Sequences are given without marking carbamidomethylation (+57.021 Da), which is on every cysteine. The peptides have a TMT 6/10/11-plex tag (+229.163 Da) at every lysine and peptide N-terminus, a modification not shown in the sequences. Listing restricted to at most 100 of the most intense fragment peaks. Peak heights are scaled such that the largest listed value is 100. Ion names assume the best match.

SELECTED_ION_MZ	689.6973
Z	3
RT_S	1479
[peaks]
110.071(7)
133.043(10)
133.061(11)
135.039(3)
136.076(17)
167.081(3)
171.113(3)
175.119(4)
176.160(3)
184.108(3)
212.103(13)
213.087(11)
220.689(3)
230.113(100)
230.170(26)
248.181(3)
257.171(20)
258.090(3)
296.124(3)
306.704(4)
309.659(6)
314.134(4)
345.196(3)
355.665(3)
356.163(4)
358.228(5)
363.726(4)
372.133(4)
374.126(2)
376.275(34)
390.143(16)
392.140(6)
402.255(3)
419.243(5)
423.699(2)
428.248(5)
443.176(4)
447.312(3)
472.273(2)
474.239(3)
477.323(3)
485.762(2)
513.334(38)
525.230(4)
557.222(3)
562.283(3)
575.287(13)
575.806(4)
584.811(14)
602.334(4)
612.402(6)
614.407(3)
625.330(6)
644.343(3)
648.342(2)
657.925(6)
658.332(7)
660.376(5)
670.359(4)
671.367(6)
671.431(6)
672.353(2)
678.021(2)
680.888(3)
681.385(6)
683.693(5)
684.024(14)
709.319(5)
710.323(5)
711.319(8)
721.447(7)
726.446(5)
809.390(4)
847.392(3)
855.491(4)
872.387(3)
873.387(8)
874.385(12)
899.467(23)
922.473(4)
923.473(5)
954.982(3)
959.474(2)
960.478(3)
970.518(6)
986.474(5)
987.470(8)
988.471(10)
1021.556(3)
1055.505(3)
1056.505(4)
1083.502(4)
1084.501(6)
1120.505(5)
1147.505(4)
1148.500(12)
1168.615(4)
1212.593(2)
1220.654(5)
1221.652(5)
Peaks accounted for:
imm. H	110.071
intact tag	230.170
y2++	257.171
int PTD-H2O	296.124
y3++	306.704
int PTD	314.134
b1	345.196
y4++	363.726
y1	376.275
y5-H2O++	419.243
y5++	428.248
int PTDE	443.176
b2	474.239
y6++	485.762
y2	513.334
int PNPTD	525.230
int PTDEN	557.222
b3	575.287
y8-H2O++	575.806
y8++	584.811
y3	612.402
b4-H2O	670.359
prec-H2O+++	683.693
prec-NH3+++	684.024
y4	726.446
y5	855.491
b6	899.467
y6	970.518
y8	1168.615
b9	1212.593
Possible sequences:
- DETIPNPTDENVHK	99%
PTMs: only the fixed ones
Theoretical neutral mass: 2066.0686 Da
Precursor error: +0.7 ppm
Explained intensity: 37%
Protein match: Iron-containing alcohol dehydrogenase (DQK91_21595, A0A6P1Z9T4)
Species: Oceanidesulfovibrio marinus
Precursor neutral mass: 2066.070 Da

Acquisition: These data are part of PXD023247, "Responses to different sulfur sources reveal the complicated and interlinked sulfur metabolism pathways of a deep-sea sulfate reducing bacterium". Source species: Oceanidesulfovibrio marinus. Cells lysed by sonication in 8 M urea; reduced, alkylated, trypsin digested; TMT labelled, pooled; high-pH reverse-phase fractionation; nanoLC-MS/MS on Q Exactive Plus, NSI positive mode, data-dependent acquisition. Sample conditions: run type: fraction series; strain: CS1; material: cells. The digestion used trypsin. Instrument = Q Exactive Plus; fragmentation = HCD.